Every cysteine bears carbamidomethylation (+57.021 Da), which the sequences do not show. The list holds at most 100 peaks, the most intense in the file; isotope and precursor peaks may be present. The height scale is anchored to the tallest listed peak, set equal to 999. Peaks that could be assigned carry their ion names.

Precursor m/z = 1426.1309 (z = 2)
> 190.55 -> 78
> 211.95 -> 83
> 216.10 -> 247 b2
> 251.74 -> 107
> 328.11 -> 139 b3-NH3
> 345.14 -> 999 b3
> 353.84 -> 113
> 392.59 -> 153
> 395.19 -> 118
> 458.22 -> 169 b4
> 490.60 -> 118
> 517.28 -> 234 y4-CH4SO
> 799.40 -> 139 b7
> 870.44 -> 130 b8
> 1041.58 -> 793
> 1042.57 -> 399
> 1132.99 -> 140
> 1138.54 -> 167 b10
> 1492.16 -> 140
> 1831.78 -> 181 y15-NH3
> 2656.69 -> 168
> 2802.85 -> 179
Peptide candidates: {"TNEIQNVAMHDGEMQIAEEQM(ox)WTK with an M+2 precursor": "uncertain", "TNEIQNVAMHDGEM(ox)QIAEEQMWTK with an M+2 precursor": "outside chance"}
Same sequence; the site is what is uncertain.

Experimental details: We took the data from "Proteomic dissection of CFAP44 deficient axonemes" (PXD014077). Taxon: Leishmania mexicana MHOM/GT/2001/U1103. The digestion used trypsin. Spectra from Q Exactive, fragmentation method HCD.